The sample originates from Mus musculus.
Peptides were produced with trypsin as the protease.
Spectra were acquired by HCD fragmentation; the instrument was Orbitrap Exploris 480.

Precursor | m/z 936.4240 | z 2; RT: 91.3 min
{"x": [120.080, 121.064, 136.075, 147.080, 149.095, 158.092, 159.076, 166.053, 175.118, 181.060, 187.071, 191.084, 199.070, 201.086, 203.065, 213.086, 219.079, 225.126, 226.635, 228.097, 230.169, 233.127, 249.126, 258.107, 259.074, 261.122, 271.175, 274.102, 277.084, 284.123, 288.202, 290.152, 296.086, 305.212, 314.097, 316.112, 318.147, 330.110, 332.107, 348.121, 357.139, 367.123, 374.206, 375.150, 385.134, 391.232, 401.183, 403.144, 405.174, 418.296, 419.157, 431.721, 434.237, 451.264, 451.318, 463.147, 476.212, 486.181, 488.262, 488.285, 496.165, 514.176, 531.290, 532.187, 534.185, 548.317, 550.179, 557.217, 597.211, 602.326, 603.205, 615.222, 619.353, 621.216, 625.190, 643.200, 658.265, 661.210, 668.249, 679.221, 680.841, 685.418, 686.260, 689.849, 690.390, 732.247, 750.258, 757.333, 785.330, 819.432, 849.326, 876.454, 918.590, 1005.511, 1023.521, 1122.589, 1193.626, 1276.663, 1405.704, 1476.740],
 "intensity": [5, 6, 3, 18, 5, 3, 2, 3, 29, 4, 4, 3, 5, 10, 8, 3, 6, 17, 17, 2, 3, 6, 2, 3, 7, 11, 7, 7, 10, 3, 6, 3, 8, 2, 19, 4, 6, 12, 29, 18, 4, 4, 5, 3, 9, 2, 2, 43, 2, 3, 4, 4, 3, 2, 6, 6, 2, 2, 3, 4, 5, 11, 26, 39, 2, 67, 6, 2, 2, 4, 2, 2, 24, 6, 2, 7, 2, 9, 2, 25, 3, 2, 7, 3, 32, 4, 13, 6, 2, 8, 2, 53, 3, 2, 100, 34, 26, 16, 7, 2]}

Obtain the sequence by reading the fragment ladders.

The precursor appears at m/z 936.4240 with charge 2+; its neutral mass is 1870.833 Da.

For the y series, read from the C-terminus and start from water plus a proton (19.018):
y1 175.118: +156.100 = R
y2 288.202: +113.084 = L/I
y3 451.264: +163.062 = Y
y4 548.317: +97.053 = P
y5 619.353: +71.036 = A
y6 690.390: +71.037 = A
y7 819.432: +129.042 = E
y8 876.454: +57.022 = G
y9 1023.521: +147.067 = F
y10 1122.589: +99.068 = V
y11 1193.626: +71.037 = A
MH+ exceeds the last y ion by 678.21, corresponding to a gap, not read here

b ladder as read from the N-terminus, with a proton (1.007) as the base:
b? 332.107: +331.100 = a gap, not read here
b? 403.144: +71.037 = A
b? 532.187: +129.043 = E
b? 679.221: +147.034 = M(+15.99)
b? 750.258: +71.037 = A
b? 849.326: +99.068 = V

Reading, N- to C-terminus: [331.100 Da]AEM[Oxidation]AVFGEAAPYLR (unresolved stretches are given as masses). L = Leu or Ile.

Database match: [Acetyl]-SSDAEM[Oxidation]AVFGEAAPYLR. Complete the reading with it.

[Acetyl]-SSD accounts for the 331.100 gap (calc. 331.102).
The whole peptide comes to 1870.841 Da, against 1870.833 measured.

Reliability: very high
Fragment annotation: F immonium = 120.080; Y immonium = 136.075; y1-NH3 = 158.092; int DA-CO = 159.076; y1 = 175.118; int DA = 187.071; int M[Oxidation]A-CO = 191.084; b2-H2O = 199.070; int AE = 201.086; int SD = 203.065; int M[Oxidation]A = 219.079; int PY-CO = 233.127; int GEA = 258.107; int EM[Oxidation]-H2O = 259.074; int PY = 261.122; y2-NH3 = 271.175; int SDA = 274.102; int EM[Oxidation] = 277.084; y2 = 288.202; b3-H2O = 314.097; int DAE = 316.112; int M[Oxidation]AV = 318.147; int AEM[Oxidation]-H2O = 330.110; b3 = 332.107; int AEM[Oxidation] = 348.121; int PYL = 374.206; a4 = 375.150; b4-H2O = 385.134; b4 = 403.144; int FGEA = 405.174; int AEM[Oxidation]A = 419.157; y3-NH3 = 434.237; y3 = 451.264; int DAEM[Oxidation] = 463.147; b5-H2O = 514.176; y4-NH3 = 531.290; b5 = 532.187; y4 = 548.317; y5-NH3 = 602.326; b6-CH4SO = 615.222; y5 = 619.353; b6-H2O = 661.210; b6 = 679.221; b7-CH4SO = 686.260; y6 = 690.390; b7-H2O = 732.247; b7 = 750.258; b8-CH4SO = 785.330; y7 = 819.432; b8 = 849.326; y8 = 876.454; y9-H2O = 1005.511; y9 = 1023.521; y10 = 1122.589; y11 = 1193.626; y12-CH4SO = 1276.663; y13-CH4SO = 1405.704; y14-CH4SO = 1476.740